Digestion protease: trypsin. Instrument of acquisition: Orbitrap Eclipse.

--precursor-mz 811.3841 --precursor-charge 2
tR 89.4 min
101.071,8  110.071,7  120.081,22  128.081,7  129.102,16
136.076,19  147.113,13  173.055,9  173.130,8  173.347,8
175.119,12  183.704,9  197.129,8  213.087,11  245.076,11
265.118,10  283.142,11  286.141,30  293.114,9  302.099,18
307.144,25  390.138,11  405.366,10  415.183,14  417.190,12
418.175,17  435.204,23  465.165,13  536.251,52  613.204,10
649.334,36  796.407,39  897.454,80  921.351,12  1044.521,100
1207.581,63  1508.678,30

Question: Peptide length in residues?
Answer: Length: 13 residues.

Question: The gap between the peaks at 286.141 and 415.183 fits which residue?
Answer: The two peaks differ by 129.042; this matches glutamate (E), residue mass 129.043.

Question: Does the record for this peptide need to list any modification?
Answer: The answer is yes: carbamidomethylation on C12.

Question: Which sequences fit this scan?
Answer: IGDEYFTFLTQC[Carbamidomethyl]K - 0.99

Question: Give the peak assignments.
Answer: imm(Q) = 101.071 | imm(F) = 120.081 | y1-H2O = 129.102 | imm(Y) = 136.076 | y1 = 147.113 | int(GD) = 173.055 | int(DE) = 245.076 | int(EY-CO) = 265.118 | b3 = 286.141 | int(EY) = 293.114 | int(GDE) = 302.099 | y2 = 307.144 | b4 = 415.183 | y3-H2O = 417.190 | y3-NH3 = 418.175 | y3 = 435.204 | int(GDEY) = 465.165 | y4 = 536.251 | y5 = 649.334 | y6 = 796.407 | y7 = 897.454 | y8 = 1044.521 | y9 = 1207.581 | y12 = 1508.678

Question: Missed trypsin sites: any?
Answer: No missed sites.

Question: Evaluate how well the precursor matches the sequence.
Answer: Compared with the calculated m/z (811.3820), the error amounts to +2.6 ppm.

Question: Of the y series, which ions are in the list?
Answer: y1, y2, y3, y4, y5, y6, y7, y8, y9 and y12.